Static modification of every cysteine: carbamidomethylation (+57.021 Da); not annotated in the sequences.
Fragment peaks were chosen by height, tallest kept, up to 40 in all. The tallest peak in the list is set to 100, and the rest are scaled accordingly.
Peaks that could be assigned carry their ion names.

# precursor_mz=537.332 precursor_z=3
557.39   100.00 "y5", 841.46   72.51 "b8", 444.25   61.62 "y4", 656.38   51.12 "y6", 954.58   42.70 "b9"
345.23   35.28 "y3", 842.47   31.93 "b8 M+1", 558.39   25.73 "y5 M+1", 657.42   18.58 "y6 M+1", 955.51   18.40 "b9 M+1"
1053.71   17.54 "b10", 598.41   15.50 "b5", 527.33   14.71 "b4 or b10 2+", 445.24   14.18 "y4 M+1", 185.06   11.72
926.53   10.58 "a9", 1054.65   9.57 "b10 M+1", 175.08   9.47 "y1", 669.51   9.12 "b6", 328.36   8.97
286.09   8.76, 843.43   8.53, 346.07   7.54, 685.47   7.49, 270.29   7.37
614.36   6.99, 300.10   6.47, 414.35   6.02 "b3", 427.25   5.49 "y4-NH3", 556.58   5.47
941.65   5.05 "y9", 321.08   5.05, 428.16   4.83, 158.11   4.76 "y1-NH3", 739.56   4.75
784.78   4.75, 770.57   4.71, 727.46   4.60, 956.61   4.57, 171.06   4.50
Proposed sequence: KVWIAAGDIVLVGLR
Reliability: 0.99
Mods: none | Molecular formula: C76H128N20O18 | Theoretical neutral mass: 1608.9715 Da | Bond coverage: 9 of 14 | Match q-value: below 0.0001 | Measured neutral mass: 1608.974 Da

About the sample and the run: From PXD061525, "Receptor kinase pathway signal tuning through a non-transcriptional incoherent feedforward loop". The origin of the sample is Arabidopsis thaliana. Conditions of this sample: treatment: CLE45 peptide; material: roots; dose: 20 nM; time: 3 h treatment; extract: anti-GFP immunoprecipitate, gel lane 15-250 kDa. Protein cleavage by trypsin. The data come from Orbitrap Fusion. The fragment scans are low resolution (about ±0.5 m/z).